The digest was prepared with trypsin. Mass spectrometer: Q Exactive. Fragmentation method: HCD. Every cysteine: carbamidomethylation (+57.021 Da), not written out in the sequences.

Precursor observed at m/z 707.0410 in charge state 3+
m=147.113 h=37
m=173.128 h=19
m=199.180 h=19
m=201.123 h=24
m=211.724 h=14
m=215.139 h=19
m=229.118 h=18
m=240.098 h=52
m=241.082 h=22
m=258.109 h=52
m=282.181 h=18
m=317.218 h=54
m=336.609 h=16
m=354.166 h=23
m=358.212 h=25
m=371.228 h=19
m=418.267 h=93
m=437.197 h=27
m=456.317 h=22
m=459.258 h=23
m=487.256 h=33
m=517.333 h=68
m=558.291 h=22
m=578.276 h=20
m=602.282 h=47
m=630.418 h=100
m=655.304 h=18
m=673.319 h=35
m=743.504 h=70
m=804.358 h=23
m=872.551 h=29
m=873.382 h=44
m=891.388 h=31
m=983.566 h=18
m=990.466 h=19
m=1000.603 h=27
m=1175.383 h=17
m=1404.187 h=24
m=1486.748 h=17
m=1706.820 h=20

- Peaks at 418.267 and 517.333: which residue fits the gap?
  Gap: 99.066 | Match: valine (V) | Residue mass: 99.068

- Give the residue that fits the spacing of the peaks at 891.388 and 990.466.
  gap=99.078; residue=valine (V); residue mass=99.068

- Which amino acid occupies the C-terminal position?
  K, that is, lysine.

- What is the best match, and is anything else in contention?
  - APEFVEMSVEQEILVTGIK 0.99

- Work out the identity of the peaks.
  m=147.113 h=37 y1
m=173.128 h=19 n/a
m=199.180 h=19 n/a
m=201.123 h=24 y4-NH3^2
m=211.724 h=14 n/a
m=215.139 h=19 n/a
m=229.118 h=18 internal VE
m=240.098 h=52 internal EQ-H2O
m=241.082 h=22 n/a
m=258.109 h=52 internal EQ
m=282.181 h=18 n/a
m=317.218 h=54 y3
m=336.609 h=16 n/a
m=354.166 h=23 n/a
m=358.212 h=25 n/a
m=371.228 h=19 internal LVTG
m=418.267 h=93 y4
m=437.197 h=27 n/a
m=456.317 h=22 n/a
m=459.258 h=23 n/a
m=487.256 h=33 n/a
m=517.333 h=68 y5
m=558.291 h=22 n/a
m=578.276 h=20 n/a
m=602.282 h=47 internal PEFVE
m=630.418 h=100 y6
m=655.304 h=18 b6-H2O
m=673.319 h=35 b6
m=743.504 h=70 y7
m=804.358 h=23 b7
m=872.551 h=29 y8
m=873.382 h=44 b8-H2O
m=891.388 h=31 b8
m=983.566 h=18 y9-NH3
m=990.466 h=19 b9
m=1000.603 h=27 y9
m=1175.383 h=17 n/a
m=1404.187 h=24 n/a
m=1486.748 h=17 n/a
m=1706.820 h=20 n/a

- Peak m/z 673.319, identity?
  The ion b6 accounts for m/z 673.319: the first 6 residues (APEFVE), charge 1+.

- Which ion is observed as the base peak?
  The peak at m/z 630.418 belongs to y6, i.e. the last 6 residues (LVTGIK), charge 1+.